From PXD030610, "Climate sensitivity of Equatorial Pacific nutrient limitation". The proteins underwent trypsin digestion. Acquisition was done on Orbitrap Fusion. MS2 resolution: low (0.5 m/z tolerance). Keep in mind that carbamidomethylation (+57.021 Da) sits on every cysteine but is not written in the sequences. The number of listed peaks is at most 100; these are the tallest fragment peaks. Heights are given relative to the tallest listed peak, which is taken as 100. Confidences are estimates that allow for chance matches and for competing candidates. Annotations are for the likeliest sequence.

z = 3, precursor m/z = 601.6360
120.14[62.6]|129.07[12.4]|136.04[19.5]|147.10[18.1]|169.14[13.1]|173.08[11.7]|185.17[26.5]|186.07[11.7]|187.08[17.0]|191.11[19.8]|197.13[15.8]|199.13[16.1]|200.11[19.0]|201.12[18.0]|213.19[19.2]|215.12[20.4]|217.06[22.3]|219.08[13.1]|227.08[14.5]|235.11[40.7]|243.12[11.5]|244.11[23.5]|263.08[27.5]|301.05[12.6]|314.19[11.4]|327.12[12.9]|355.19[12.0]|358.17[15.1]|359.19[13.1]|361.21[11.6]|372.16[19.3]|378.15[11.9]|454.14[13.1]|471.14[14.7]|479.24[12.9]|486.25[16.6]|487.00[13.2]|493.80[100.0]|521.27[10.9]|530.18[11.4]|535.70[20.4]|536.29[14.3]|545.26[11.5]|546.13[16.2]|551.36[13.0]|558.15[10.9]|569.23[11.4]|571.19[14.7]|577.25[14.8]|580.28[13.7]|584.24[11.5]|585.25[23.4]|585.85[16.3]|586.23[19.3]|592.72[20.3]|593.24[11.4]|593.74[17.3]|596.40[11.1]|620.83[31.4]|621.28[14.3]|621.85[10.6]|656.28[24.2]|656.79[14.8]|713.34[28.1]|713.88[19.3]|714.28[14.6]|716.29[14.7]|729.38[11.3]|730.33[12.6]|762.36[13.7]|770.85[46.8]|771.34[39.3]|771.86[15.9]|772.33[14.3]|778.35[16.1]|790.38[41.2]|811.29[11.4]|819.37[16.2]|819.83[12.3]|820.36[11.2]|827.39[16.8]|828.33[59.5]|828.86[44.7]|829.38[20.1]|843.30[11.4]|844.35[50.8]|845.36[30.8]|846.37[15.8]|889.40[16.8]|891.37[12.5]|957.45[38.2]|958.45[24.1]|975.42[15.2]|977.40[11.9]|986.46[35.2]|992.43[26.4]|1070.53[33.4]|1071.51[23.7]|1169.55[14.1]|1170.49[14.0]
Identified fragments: 147.10: y1 +K, 244.11: y2 +P, 358.17: y3 +N, 486.25: y4 +K, 730.33: y6 +ED, 844.35: y7 +N, 957.45: y8 +I, 479.24: y8^2, 1070.53: y9 +L, 535.70: y9^2, 1169.55: y10 +V, 585.25: y10^2, 620.83: y11^2 +A, 656.28: y12^2 +A, 770.85: y14^2 +DN, 828.33: y15^2 +D, 263.08: b2 +FD, 378.15: b3 +D, 129.07: y1-H2O, 227.08: y2-NH3, 584.24: y5-NH3, 827.39: y7-NH3, 546.13: b5-NH3, 716.29: b7-NH3, 235.11: a2, 713.34: y13^2 or y6-NH3, 120.14: immonium F, 845.36: y7+i, 958.45: y8+i, 1071.51: y9+i
Candidate sequences:
  FDDNAAVLINEDKNPK | almost certain
Elemental formula: C78H123N21O28; Precursor mass error: +0.8 ppm; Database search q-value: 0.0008; Stretches of unproven order: E11-D12